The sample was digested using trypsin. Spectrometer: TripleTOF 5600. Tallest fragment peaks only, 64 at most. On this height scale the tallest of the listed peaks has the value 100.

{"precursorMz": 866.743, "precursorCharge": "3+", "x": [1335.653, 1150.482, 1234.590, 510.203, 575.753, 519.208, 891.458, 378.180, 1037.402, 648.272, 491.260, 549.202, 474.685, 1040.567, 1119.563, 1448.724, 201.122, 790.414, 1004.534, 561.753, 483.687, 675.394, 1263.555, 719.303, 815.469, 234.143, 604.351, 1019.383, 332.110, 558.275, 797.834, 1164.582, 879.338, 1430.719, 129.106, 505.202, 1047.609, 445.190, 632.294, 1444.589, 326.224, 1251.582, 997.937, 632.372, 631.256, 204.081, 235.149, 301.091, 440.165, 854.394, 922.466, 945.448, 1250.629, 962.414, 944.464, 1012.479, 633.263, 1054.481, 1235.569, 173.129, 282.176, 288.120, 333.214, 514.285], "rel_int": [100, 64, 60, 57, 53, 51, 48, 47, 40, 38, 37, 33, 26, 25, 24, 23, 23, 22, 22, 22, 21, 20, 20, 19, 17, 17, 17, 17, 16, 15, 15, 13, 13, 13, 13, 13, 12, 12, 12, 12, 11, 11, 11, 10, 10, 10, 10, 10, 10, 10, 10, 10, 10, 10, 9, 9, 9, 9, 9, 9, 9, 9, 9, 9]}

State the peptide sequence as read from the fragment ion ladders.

The 3+ precursor at m/z 866.743 corresponds to a neutral mass of 2597.207 Da.

y ions read from the C-terminal end; the starting point is water plus a proton (19.018):
y? 378.180: +359.162 = a gap, not read here
y? 491.260: +113.080 = L/I
y? 604.351: +113.091 = L/I
y? 675.394: +71.043 = A
y? 790.414: +115.020 = D
y? 891.458: +101.044 = T
y? 1004.534: +113.076 = L/I
y? 1119.563: +115.029 = D
y? 1234.590: +115.027 = D
y? 1335.653: +101.063 = T
y? 1448.724: +113.071 = L/I
What is left from the last y ion to MH+: 1149.49 = a gap, not read here

b series, reading in from the N-terminus, initial value a proton (1.007):
b? 549.202: +548.195 = a gap, not read here
b? 648.272: +99.070 = V
b? 719.303: +71.031 = A
b? 879.338: +160.035 = C(+57.02)
b? 1037.402: +158.064 = a gap (could be A + S, or G + T, in either order)
b? 1150.482: +113.080 = L/I
b? 1263.555: +113.073 = L/I

What the steps support is [gap 548.195]VAC[+57.0215][gap 158.064]LLTDDLTDALL[gap 359.162]; they leave the rest open. Any L could be I.

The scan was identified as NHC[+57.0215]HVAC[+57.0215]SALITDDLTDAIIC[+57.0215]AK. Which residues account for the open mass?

- NHC[+57.0215]H: calculated 548.191, observed 548.195
- SA: calculated 158.069, observed 158.064
- C[+57.0215]AK: calculated 359.163, observed 359.162
Calculated mass 2597.204 Da; observed 2597.207 Da.

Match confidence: 0.99
Fragment ions: {"1335.653": "y12", "1150.482": "b10", "1234.590": "y11", "510.203": "b9-H2O^2", "575.753": "b10^2", "519.208": "b9^2", "891.458": "y8", "378.180": "y3", "1037.402": "b9", "648.272": "b5", "491.260": "y4", "549.202": "b4", "474.685": "b8-H2O^2", "1119.563": "y10", "1448.724": "y13", "201.122": "y2-NH3", "790.414": "y7", "1004.534": "y9", "483.687": "b8^2", "675.394": "y6", "1263.555": "b11", "719.303": "b6", "604.351": "y5", "1019.383": "b9-H2O", "332.110": "internal TDD", "797.834": "b14^2", "879.338": "b7", "1430.719": "y13-H2O", "445.190": "internal ITDD", "632.294": "b11^2", "997.937": "b18^2", "440.165": "b7^2", "854.394": "b15^2", "962.414": "b17^2", "1054.481": "b19^2", "1235.569": "a11", "288.120": "internal TDA"}